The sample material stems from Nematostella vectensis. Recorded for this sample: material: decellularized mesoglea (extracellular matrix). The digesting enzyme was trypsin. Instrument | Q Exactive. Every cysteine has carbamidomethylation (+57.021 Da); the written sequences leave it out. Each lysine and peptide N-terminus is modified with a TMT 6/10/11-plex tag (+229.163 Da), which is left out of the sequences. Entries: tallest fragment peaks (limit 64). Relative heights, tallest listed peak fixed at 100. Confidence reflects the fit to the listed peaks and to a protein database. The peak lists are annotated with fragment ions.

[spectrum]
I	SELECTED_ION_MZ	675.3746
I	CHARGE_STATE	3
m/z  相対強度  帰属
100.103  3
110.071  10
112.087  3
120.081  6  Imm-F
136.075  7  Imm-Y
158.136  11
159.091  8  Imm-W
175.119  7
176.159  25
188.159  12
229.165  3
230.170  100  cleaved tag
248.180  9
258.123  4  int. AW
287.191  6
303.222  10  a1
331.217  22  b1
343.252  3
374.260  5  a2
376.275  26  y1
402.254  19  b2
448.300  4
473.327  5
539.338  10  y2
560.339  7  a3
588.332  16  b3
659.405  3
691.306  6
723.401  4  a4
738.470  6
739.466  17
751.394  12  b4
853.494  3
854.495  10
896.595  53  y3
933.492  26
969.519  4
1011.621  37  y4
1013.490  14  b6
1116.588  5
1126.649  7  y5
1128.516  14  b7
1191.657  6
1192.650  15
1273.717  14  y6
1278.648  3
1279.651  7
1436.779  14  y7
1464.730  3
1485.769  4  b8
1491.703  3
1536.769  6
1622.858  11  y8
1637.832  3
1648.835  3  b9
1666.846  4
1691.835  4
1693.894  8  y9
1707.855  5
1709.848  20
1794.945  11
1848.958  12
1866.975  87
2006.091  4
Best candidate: TAWYFDDKYK
Confidence in the match: near certain, 99%
Modified residues: only the fixed ones
Precursor mass error: -0.2 ppm
Cleavages seen: 9 of 9
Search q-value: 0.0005